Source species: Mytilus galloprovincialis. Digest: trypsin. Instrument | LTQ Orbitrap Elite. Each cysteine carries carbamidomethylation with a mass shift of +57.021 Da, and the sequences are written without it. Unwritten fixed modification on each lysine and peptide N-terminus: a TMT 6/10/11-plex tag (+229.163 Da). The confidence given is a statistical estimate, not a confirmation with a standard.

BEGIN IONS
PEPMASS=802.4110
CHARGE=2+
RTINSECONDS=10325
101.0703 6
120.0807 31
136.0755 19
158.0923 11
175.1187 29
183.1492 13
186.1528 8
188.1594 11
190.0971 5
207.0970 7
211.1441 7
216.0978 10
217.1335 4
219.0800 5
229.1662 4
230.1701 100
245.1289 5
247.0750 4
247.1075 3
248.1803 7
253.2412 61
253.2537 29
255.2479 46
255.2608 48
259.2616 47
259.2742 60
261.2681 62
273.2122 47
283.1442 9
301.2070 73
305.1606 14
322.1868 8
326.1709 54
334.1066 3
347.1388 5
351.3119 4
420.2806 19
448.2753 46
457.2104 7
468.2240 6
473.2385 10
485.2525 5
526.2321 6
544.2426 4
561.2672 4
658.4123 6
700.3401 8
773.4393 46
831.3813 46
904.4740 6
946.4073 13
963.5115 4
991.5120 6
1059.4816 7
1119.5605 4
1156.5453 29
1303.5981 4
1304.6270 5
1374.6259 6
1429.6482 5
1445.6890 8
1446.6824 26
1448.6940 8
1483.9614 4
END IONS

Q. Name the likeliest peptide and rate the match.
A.
  AFPLDMSQYFR (0.99)

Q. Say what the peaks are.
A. 101.0703 [imm(Q)], 120.0807 [imm(F)], 136.0755 [imm(Y)], 158.0923 [y1-NH3], 175.1187 [y1], 183.1492 [int(PL-CO)], 211.1441 [int(PL)], 216.0978 [int(SQ)], 217.1335 [int(FP-CO)], 219.0800 [int(MS)], 230.1701 [cleaved tag], 245.1289 [int(FP)], 247.0750 [int(DM)], 273.2122 [a1], 301.2070 [b1], 305.1606 [y2-NH3], 322.1868 [y2], 326.1709 [int(PLD)], 334.1066 [int(DMS)], 347.1388 [int(MSQ)], 420.2806 [a2], 448.2753 [b2], 457.2104 [int(PLDM)], 468.2240 [y3-NH3], 473.2385 [int(FPLD)], 485.2525 [y3], 526.2321 [int(SQYF)], 544.2426 [int(PLDMS)], 658.4123 [b4], 700.3401 [y5], 773.4393 [b5], 831.3813 [y6], 904.4740 [b6], 946.4073 [y7], 963.5115 [a7], 991.5120 [b7], 1119.5605 [b8], 1156.5453 [y9]

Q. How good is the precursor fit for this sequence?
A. Against the calculated m/z of 802.4106, the error is +0.4 ppm.